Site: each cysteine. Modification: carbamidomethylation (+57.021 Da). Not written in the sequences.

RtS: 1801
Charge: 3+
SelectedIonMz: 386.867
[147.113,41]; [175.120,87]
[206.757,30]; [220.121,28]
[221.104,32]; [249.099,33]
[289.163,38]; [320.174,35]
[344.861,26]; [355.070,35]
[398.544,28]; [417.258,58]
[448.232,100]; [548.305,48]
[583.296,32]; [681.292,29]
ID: YRQYMNRK [near certain, 99%]
PTMs: none | Elemental formula: C50H79N17O13S | Explained intensity: 42% | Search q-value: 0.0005 | Protein's organism: Homo sapiens | Order taken from the database: Y1-R2, N6-R7
Annotation: y1 at 147.113, b2 at 320.174, y3 at 417.258, b3 at 448.232, y4 at 548.305

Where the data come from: Origin (species): Homo sapiens. The sample: material: primary meningeal cells; extract: tryptic digest, total proteome. The protease here was trypsin. Run on Q Exactive HF.